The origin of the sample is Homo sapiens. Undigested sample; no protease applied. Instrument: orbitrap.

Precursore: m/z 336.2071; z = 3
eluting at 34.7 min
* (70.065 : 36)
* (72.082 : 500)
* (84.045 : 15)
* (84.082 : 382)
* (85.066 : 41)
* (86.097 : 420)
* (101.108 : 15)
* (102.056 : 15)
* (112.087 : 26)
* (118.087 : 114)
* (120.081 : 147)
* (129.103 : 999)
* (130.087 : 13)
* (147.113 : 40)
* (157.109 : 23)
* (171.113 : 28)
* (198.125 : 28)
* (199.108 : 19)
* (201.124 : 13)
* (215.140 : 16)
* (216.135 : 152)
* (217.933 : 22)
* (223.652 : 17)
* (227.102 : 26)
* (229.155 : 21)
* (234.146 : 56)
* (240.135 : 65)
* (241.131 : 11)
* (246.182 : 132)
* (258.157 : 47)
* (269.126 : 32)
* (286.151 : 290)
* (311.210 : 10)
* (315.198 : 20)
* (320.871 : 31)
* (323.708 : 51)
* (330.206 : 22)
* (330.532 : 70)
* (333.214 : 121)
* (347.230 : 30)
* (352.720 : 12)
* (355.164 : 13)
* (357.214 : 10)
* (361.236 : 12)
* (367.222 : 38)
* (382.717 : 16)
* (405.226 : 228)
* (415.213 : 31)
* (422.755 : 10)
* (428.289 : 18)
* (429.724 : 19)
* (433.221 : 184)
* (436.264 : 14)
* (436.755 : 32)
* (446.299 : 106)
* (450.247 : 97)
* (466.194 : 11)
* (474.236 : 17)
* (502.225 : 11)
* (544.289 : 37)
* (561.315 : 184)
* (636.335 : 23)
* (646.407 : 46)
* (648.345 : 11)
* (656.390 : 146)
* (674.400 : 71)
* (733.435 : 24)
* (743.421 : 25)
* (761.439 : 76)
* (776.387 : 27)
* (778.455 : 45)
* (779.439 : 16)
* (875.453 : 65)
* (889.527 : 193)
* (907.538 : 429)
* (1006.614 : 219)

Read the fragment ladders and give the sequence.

Precursor m/z 336.2071 at 3+ works out to 1005.599 Da neutral mass.

Take water plus a proton (19.018) as the start and read the y series from the C-terminus:
y1 118.087: +99.069 = V
y2 246.182: +128.095 = K
y3 333.214: +87.032 = S
y4 446.299: +113.085 = L/I
Delta (MH+ - last y): 560.31 = a gap, left open

b-ion ladder, read starting at the N-terminus, from a single proton (1.007):
b2 286.151: +285.144 = a gap, perhaps E + R, or V + W
b3 433.221: +147.070 = F
b4 561.315: +128.094 = K
b5 674.400: +113.085 = L/I
b6 761.439: +87.039 = S
b7 889.527: +128.088 = K
Final b -> MH+ less water: 99.07 = V

Reading, N- to C-terminus: [gap 285.144]FKLSKV (unresolved stretches are given as masses). Mass does not tell L from I, so L stands for either.

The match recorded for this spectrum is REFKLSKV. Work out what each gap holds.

The gap of 285.144 is RE, calculated 285.144.
The whole peptide comes to 1005.597 Da, against 1005.599 measured.

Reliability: very strong, 99%
Fragment ions: 72.082 (imm(V)), 84.045 (imm(E-H2O)), 84.082 (imm(K-NH3)), 86.097 (imm(L/I)), 101.108 (imm(K)), 102.056 (imm(E)), 112.087 (imm(R-NH3)), 118.087 (y1), 120.081 (imm(F)), 198.125 (int SK-H2O), 201.124 (int LS), 215.140 (y4-NH3²⁺), 216.135 (int SK), 223.652 (y4²⁺), 229.155 (y2-NH3), 246.182 (y2), 258.157 (a2), 269.126 (b2-NH3), 286.151 (b2), 330.206 (parent-H2O³⁺), 330.532 (parent-NH3³⁺), 333.214 (y3), 352.720 (y6-NH3²⁺), 361.236 (y6²⁺), 405.226 (a3), 415.213 (b3-H2O), 428.289 (y4-H2O), 433.221 (b3), 436.264 (b7-H2O²⁺), 436.755 (b7-NH3²⁺), 446.299 (y4), 544.289 (b4-NH3), 561.315 (b4), 646.407 (a5), 656.390 (b5-H2O), 674.400 (b5), 733.435 (a6), 743.421 (b6-H2O), 761.439 (b6), 889.527 (b7)